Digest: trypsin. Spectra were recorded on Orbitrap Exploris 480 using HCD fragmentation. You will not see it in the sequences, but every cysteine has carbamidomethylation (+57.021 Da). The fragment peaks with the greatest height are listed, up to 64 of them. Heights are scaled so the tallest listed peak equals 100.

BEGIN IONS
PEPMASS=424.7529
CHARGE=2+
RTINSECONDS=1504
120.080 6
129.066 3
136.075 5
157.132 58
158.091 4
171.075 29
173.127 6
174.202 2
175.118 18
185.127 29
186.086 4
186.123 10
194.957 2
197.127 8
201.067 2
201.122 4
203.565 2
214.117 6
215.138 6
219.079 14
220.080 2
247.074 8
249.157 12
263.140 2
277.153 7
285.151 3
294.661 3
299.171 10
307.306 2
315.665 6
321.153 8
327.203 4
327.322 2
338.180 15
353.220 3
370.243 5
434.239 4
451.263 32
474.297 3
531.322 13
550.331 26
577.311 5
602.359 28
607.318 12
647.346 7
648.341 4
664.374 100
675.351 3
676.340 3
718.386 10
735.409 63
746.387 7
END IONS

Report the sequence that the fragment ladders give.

For the precursor at m/z 424.7529 in charge state 2+, the neutral mass is 847.491 Da.

y fragments, read from the C-terminus, starting with one water and one proton (19.018):
y1 175.118: +156.100 = R
y2 338.180: +163.062 = Y
y3 451.263: +113.083 = L/I
y4 550.331: +99.068 = V
y5 664.374: +114.043 = N
y6 735.409: +71.035 = A
Intact peptide (MH+) less the final y ion: 113.09 = L/I

Starting from a proton (1.007), the b series reads from the N-terminus:
b2 185.127: +184.120 = a gap that fits A + L/I (order open)
b3 299.171: +114.044 = N

The peptide comes out as LANVLYR, calculated mass 847.492 Da. The masses do not tell L from I, so that choice is not read from the ladders.

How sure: 0.99
What each peak is: 664.37 [y5+], 735.41 [y6+], 157.13 [a2+], 451.26 [y3+], 185.13 [b2+], 550.33 [y4+], 175.12 [y1+], 338.18 [y2+], 249.16 [LY-CO internal], 718.39 [y6-NH3+], 299.17 [b3+], 186.12 [NV-CO internal], 321.15 [y2-NH3+], 277.15 [LY internal], 647.35 [y5-NH3+], 214.12 [NV internal], 136.08 [Y immonium], 434.24 [y3-NH3+], 186.09 [AN internal], 158.09 [y1-NH3+], 327.20 [NVL internal], 285.15 [ANV internal]